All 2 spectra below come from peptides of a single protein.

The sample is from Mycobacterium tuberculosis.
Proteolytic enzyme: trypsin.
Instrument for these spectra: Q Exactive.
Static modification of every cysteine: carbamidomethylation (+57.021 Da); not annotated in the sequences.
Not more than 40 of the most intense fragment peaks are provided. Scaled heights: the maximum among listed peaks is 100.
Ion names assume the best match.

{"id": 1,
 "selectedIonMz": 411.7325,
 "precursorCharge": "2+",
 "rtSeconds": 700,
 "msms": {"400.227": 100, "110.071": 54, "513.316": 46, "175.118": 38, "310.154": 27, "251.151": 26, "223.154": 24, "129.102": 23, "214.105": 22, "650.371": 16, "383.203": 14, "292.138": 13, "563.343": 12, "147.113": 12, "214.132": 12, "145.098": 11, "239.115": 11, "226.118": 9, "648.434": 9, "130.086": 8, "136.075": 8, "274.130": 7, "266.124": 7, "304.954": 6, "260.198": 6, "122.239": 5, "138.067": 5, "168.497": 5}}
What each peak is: 175.12 = y1 | 400.23 = y3 | 513.32 = y4 | 650.37 = y5 | 310.15 = b3 | 383.20 = y3-NH3 | 292.14 = b3-H2O | 145.10 = a2 | 223.15 = int HL-CO | 226.12 = int PQ | 239.12 = int TH | 251.15 = int HL | 110.07 = immonium H
Candidate sequences:
#1 ATHLPQR | firm

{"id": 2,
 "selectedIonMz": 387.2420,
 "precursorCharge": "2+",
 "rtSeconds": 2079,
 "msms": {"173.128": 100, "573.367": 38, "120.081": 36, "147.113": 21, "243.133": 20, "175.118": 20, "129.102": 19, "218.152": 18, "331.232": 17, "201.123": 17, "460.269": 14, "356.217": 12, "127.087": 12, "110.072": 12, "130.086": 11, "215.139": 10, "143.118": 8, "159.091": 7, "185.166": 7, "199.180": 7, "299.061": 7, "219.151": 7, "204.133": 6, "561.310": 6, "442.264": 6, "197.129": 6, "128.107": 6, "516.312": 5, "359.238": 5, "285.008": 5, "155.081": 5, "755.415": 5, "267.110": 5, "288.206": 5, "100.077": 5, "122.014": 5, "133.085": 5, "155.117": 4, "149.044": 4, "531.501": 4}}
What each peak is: 147.11 = y1 | 218.15 = y2 | 331.23 = y3 | 460.27 = y4 | 573.37 = y5 | 201.12 = b2 | 129.10 = y1-H2O | 130.09 = y1-NH3 | 442.26 = y4-H2O | 173.13 = a2 | 215.14 = int LE-CO | 243.13 = int LE | 356.22 = int LLE
Candidate sequences:
#1 SLLELAK | firm

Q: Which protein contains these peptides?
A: Uncharacterized protein Rv2229c (Rv2229c, P9WLH3).

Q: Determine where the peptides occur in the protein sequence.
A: SLLELAK (10-16), ATHLPQR (28-34).

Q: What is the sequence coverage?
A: The sequence coverage is 14 of 245 residues, equal to 6%.